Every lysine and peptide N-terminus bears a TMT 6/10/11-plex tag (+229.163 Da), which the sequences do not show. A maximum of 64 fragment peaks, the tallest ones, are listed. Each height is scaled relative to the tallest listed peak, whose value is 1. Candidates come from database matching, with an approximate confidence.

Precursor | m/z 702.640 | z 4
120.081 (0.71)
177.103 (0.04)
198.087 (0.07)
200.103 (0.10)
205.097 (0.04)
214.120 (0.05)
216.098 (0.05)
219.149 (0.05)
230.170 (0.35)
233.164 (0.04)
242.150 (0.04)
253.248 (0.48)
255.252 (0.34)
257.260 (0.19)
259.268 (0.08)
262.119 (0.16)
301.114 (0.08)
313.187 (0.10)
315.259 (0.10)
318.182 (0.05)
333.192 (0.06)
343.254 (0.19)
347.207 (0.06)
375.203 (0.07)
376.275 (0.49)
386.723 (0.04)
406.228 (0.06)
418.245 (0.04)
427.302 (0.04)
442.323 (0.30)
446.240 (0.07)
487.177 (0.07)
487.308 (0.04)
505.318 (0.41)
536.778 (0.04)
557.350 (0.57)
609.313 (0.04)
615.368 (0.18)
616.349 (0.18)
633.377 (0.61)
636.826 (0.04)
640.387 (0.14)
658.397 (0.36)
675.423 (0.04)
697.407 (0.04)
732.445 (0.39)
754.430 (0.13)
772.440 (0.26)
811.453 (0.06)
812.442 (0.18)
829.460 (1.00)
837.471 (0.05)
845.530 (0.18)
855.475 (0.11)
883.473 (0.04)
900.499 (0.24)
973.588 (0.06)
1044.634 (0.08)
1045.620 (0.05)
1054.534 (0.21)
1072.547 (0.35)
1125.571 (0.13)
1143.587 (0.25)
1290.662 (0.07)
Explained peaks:
- immonium F, 120.081
- int(GF-CO), 177.103
- int(TN-H2O), 198.087
- int(AQ), 200.103
- int(GF), 205.097
- int(VGG), 214.120
- int(TN), 216.098
- cleaved tag, 230.170
- int(QL), 242.150
- int(GGF), 262.119
- int(GAGD), 301.114
- int(LAQ), 313.187
- a1, 315.259
- int(AFV), 318.182
- b1, 343.254
- int(AFVG), 375.203
- y1, 376.275
- b2, 442.323
- y2-H2O, 487.308
- y2, 505.318
- b3, 557.350
- y3-H2O, 615.368
- y3-NH3, 616.349
- y3, 633.377
- b4-H2O, 640.387
- b4, 658.397
- y4, 732.445
- b5-H2O, 754.430
- b5, 772.440
- b6-H2O, 811.453
- b6-NH3, 812.442
- b6, 829.460
- y5, 845.530
- b7-NH3, 883.473
- b7, 900.499
- y6, 973.588
- y7, 1044.634
- b9-H2O, 1054.534
- b9, 1072.547
- b10-H2O, 1125.571
- b10, 1143.587
- b11, 1290.662
Candidate: LVDTNGAGDAFVGGFLAQLVQEK, probability 99%
PTMs: only the fixed ones | Molecular formula: C121[13C]8H205N29[15N]2O38 | Share of listed intensity explained: 82% | Cleavages seen: 17 of 22 | Protein: Adenosine kinase (KIW84_061963, A0A9D5A7P3) | Residues: 288-310 | Precursor neutral mass: 2806.531 Da

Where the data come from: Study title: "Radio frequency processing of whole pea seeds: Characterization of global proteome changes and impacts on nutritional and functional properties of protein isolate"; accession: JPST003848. This one is from Lathyrus oleraceus subsp. oleraceus. Recorded for this sample: material: seed protein isolate. Digestion was done with trypsin. Data were collected on Q Exactive.